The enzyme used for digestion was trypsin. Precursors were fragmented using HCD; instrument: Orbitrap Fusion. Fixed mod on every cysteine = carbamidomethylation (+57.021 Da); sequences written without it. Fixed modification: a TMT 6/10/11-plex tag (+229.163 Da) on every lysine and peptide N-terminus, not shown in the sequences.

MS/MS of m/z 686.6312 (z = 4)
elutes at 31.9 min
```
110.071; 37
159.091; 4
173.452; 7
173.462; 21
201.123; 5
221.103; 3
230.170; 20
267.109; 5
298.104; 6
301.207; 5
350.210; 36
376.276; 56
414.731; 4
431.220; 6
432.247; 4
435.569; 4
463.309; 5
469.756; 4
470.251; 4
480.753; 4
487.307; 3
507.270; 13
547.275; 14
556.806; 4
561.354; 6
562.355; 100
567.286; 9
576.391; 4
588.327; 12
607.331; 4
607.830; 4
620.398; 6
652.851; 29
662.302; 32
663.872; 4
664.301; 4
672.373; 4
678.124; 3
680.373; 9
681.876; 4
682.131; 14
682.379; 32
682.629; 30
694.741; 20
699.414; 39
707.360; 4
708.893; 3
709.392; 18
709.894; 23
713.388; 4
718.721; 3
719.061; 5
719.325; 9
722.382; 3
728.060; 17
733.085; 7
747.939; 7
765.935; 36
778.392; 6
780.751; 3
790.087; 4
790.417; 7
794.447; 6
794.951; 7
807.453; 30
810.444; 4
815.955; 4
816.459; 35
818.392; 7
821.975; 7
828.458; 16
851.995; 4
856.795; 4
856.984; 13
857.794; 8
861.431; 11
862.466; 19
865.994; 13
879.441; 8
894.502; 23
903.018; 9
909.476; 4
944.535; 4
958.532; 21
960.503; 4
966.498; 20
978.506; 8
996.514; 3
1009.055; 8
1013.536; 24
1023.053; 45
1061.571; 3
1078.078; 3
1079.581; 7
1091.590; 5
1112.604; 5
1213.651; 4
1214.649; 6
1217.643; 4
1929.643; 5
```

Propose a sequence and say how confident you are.
AMDDGVKELLTVGQEHWK, probability 99%

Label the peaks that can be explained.
y(1)+	376.276
y(2)+	562.355
y(3)+	699.414
y(3)++	350.210
y(4)+	828.458
y(4)++	414.731
y(6)+	1013.536
y(6)++	507.270
y(7)+	1112.604
y(7)++	556.806
y(8)+	1213.651
y(8)++	607.331
y(9)++	663.872
y(14)+++	694.741
y(15)+++	733.085
b(1)+	301.207
b(2)+	432.247
b(3)+	547.275
b(4)+	662.302
b(5)+	719.325
b(6)+	818.392
b(7)++	588.327
b(8)++	652.851
b(9)++	709.392
b(10)++	765.935
b(11)++	816.459
b(12)++	865.994
b(13)++	894.502
b(14)++	958.532
b(15)++	1023.053
b(16)++	1091.590
b(16)+++	728.060
b(17)+++	790.087
y(4)-H2O+	810.444
y(5)-H2O++	469.756
y(5)-NH3++	470.251
y(6)-NH3+	996.514
b(11)-H2O++	807.453
b(12)-H2O++	856.984
parent-H2O++++	682.131
parent-NH3++++	682.379
internal TV	201.123
internal EH	267.109
internal KE	487.307
imm. H	110.071
imm. W	159.091
whole tag	230.170
y(8)++ 13C	607.830
parent-NH3++++ 13C	682.629
b(9)++ 13C	709.894
b(17)+++ 13C	790.417
y(8)+ 13C	1214.649
Another precursor seems to contribute: FDQSATVLGTQIFTSGR/3 at m/z 686.37, with y(5)+ 567.286, y(6)+ 680.373, b(4)+ 707.360, b(5)+ 778.392, b(6)+ 879.441, y(8)+ 909.476, y(9)+ 966.498, b(7)+ 978.506, y(10)+ 1079.581